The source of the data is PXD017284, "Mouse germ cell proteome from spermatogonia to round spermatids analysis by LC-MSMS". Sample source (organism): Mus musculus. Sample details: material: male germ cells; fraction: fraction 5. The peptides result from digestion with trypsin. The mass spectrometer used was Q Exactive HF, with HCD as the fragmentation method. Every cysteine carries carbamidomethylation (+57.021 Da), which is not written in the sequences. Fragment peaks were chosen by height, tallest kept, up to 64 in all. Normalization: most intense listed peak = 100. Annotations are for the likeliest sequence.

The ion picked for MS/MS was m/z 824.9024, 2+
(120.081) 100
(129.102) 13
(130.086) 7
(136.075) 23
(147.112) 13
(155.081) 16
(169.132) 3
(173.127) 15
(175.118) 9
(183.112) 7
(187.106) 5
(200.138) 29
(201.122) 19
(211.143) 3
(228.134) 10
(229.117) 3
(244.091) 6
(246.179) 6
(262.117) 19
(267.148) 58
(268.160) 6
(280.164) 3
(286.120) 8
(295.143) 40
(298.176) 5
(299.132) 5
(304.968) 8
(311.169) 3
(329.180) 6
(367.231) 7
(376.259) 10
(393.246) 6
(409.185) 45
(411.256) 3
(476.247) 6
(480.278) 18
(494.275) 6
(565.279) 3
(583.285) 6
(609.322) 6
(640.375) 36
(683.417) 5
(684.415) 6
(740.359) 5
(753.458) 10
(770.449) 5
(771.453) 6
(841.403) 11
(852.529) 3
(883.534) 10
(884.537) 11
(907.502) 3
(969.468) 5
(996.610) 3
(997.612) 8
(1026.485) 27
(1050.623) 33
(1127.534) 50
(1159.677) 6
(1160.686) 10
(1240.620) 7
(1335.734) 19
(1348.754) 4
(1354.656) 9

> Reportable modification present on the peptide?
None.

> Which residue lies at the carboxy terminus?
Lysine (K).

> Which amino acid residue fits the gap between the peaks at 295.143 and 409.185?
The separation is 114.042, consistent with asparagine (N) at residue mass 114.043.

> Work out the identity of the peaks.
147.112 y1 +K; 246.179 y2 +V; 393.246 y3 +F; 480.278 y4 +S; 609.322 y5 +E; 740.359 y6 +M; 841.403 y7 +T; 969.468 y8 +Q; 1026.485 y9 +G; 1127.534 y10 +T; 1240.620 y11 +I; 1354.656 y12 +N; 295.143 b2 +FF; 409.185 b3 +N; 129.102 y1-H2O; 130.086 y1-NH3; 267.148 a2; 200.138 internal NI-CO; 228.134 internal NI; 262.117 internal FN; 311.169 internal NIT-H2O; 329.180 internal NIT; 476.247 internal FNIT; 120.081 imm. F

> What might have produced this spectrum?
FFNITGQTMESFVK
Certainty: 0.99
Also possible: -